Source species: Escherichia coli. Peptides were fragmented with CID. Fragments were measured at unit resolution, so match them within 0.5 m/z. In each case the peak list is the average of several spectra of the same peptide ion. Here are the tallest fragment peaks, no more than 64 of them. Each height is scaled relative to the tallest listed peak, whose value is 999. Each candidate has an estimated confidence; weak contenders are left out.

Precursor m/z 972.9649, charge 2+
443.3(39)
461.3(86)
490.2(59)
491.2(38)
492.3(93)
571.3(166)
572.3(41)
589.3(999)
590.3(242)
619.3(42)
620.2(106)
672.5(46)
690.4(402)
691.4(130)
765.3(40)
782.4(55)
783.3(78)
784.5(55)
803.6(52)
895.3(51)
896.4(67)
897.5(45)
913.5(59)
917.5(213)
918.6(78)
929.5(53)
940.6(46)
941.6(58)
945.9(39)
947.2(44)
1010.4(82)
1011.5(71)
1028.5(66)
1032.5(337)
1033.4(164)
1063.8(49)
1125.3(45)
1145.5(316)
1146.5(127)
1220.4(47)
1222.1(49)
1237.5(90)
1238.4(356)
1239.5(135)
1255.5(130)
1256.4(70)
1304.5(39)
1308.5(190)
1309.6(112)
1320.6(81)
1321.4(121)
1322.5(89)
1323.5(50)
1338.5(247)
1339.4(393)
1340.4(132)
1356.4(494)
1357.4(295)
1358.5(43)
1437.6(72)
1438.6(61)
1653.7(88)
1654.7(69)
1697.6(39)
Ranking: {"QYTDEYLDNITPPFTK": "99%"}
Modifications: none
Intensity explained: 79%
Backbone bonds with an ion: 11 of 15
Residues whose order the peaks leave open: Q1-Y2, T3-D4, P13-F14, T15-K16
Ion assignments: 492.3: y4; 589.3: y5; 690.4: y6; 803.6: y7; 917.5: y8; 1032.5: y9; 1145.5: y10; 1308.5: y11; 1437.6: y12; 1653.7: y14; 913.5: b7; 1028.5: b8; 1255.5: b10; 1356.4: b11; 1697.6: b14; 571.3: y5-H2O; 490.2: b4-H2O; 619.3: b5-H2O; 620.2: b5-NH3; 782.4: b6-H2O; 783.3: b6-NH3; 895.3: b7-H2O; 896.4: b7-NH3; 1010.4: b8-H2O; 1125.3: b9-NH3; 1237.5: b10-H2O; 1238.4: b10-NH3; 1338.5: b11-H2O; 590.3: y5 M+1; 691.4: y6 M+1; 897.5: b7-NH3 M+1; 918.6: y8 M+1; 1033.4: y9 M+1; 1146.5: y10 M+1; 1239.5: b10-NH3 M+1; 1256.4: b10 M+1; 1309.6: y11 M+1; 1357.4: b11 M+1; 1438.6: y12 M+1; 1654.7: y14 M+1